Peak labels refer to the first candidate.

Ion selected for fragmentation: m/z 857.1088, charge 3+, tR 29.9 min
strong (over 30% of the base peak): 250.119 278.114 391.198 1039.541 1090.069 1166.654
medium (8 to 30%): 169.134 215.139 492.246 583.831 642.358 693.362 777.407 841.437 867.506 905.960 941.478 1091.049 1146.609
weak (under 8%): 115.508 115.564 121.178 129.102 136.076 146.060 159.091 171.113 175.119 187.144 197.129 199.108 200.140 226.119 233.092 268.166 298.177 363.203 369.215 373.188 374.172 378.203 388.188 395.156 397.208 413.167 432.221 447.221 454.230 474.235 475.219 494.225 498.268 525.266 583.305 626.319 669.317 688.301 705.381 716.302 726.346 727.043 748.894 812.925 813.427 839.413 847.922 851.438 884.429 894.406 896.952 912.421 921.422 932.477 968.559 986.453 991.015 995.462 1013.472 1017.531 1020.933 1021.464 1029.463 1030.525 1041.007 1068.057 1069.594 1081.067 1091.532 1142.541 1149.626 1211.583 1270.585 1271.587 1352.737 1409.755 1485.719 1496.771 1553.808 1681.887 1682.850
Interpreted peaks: y1 (175.119), y3 (432.221), y5 (642.358), y7 (867.506), y8 (968.559), y9 (1069.594), y10 (1166.654), y10^2+ (583.831), y11 (1352.737), y12 (1409.755), y12^2+ (705.381), y13^2+ (748.894), y14 (1553.808), y14^2+ (777.407), y15^2+ (812.925), y16^2+ (841.437), y17^2+ (905.960), y18^2+ (941.478), y19^2+ (991.015), y20^2+ (1039.541), y21^2+ (1090.069), y21^3+ (727.043), y22^2+ (1146.609), b2 (278.114), b3 (391.198), b4 (492.246), y10-17 (1149.626), y17-18^2+ (896.952), y18-18^2+ (932.477), y20-18^2+ (1030.525), y21-18^2+ (1081.067), b3-18 (373.188), b3-17 (374.172), b4-18 (474.235), b4-17 (475.219), b12-18 (1142.541), a2 (250.119), a3 (363.203), precursor-17^3+ (851.438), int. PV-28 (169.134), int. VA (171.113), int. IT-28 (187.144), int. PV (197.129), int. TP (199.108), int. IT (215.139), int. PVA (268.166), int. TPV (298.177), int. TPVA (369.215), int. YIT (378.203), int. PVAE (397.208), int. PVAEG (454.230), int. PVAEGA (525.266), Imm-Y (136.076), Imm-W (159.091), y15^2+ isotope (813.427)
What it could be:
* NYITPVAEGAGSGWPTTPKPLQER, 99%
Modified residues: none | Elemental formula: C115H177N31O36 | Matched intensity: 80% | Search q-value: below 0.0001 | From protein: Gliding motility protein SprA N-terminal domain-containing protein (Celly_1877, F0RCK3) | Taxon: Cellulophaga lytica | Precursor neutral mass: 2568.305 Da | Residues whose order the peaks leave open: N1-Y2, P18-K19, P20-L21, Q22-E23

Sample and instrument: Species in the dataset: Cellulophaga lytica and Pseudosulfitobacter pseudonitzschiae. Sample details: material: cells from agar colonies; medium: RMAR agar (1.2% agar). The protease used was trypsin. Instrument: Orbitrap Exploris 480; fragmentation: HCD.